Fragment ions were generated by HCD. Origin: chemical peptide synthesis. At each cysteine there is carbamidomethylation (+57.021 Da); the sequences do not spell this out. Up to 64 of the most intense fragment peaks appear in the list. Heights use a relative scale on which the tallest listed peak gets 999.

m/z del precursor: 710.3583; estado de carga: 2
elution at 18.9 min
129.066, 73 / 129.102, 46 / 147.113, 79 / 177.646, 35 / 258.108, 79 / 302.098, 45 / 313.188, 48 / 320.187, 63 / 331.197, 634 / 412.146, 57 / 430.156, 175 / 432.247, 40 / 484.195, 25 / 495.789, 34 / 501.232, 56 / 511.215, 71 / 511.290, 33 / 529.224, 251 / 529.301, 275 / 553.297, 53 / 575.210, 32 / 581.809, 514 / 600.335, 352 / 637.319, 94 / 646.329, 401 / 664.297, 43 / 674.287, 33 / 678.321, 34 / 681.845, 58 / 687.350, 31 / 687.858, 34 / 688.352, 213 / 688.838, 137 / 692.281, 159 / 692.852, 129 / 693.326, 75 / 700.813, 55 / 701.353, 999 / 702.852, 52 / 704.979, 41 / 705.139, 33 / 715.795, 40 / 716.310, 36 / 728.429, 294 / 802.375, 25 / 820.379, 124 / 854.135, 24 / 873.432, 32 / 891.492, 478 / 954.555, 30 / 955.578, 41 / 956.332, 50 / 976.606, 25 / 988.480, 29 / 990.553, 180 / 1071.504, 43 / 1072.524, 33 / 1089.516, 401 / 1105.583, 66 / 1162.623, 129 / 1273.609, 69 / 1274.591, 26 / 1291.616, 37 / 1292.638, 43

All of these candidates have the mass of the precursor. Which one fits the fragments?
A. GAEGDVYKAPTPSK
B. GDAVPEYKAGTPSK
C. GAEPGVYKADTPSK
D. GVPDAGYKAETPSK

Final answer: A, GAEGDVYKAPTPSK. The b and y ion matches total 24 for A, 8 for B, 14 for C and 8 for D.

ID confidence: almost certain, 99%
Peaks accounted for: 129.066 b2, 129.102 y1-H2O, 147.113 y1, 258.108 b3, 302.098 EGD internal, 313.188 y3-H2O, 331.197 y3, 412.146 b5-H2O, 430.156 b5, 432.247 y4, 495.789 y9^2+, 501.232 a6, 511.215 b6-H2O, 511.290 y5-H2O, 529.224 b6, 529.301 y5, 553.297 y10^2+, 581.809 y11^2+, 600.335 y6, 646.329 y12^2+, 664.297 a7, 674.287 b7-H2O, 681.845 y13^2+, 692.281 b7, 701.353 parent-H2O^2+, 728.429 y7, 802.375 b8-H2O, 820.379 b8, 891.492 y8, 988.480 b10, 990.553 y9, 1071.504 b11-H2O, 1089.516 b11, 1105.583 y10, 1162.623 y11, 1273.609 b13